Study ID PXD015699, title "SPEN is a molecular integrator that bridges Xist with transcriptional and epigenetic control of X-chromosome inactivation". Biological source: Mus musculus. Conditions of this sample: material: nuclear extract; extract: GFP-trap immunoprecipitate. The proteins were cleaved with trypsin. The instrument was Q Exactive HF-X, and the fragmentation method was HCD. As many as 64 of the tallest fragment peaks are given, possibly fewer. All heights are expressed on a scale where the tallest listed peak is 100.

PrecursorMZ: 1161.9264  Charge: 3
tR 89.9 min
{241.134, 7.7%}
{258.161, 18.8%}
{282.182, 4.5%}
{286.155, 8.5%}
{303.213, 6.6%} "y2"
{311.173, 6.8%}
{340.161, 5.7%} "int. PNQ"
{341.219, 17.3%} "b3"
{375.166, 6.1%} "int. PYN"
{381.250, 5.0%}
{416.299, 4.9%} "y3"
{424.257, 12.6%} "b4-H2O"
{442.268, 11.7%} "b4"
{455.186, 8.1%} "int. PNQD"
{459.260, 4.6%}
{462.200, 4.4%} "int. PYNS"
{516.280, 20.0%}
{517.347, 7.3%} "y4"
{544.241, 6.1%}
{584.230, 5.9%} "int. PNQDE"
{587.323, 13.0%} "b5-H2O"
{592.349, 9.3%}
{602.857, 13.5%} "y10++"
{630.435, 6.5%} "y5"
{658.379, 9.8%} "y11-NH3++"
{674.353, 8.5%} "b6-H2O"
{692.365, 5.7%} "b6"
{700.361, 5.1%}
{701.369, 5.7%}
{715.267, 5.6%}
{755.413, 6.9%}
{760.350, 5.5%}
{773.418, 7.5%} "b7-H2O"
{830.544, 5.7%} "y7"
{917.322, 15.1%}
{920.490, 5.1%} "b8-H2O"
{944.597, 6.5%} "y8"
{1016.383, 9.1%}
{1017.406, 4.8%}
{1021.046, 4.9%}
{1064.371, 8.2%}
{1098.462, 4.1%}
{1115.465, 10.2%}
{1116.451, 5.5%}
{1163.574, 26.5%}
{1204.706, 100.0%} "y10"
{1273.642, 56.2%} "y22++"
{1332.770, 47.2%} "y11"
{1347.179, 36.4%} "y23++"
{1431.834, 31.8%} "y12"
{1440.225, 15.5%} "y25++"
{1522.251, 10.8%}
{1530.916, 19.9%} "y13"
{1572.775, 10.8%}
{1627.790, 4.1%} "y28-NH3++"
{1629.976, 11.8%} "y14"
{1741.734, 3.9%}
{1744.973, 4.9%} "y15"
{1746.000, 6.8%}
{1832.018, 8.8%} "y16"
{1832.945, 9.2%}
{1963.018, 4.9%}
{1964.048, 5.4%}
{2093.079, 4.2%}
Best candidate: LVQTYSVFPNQDEMSDVVVQPYNSLLTLKR
Estimated confidence: 90%
Modifications: none; Elemental formula: C156H247N39O49S; Precursor mass error: -5.2 ppm; Observed mass: 3482.757 Da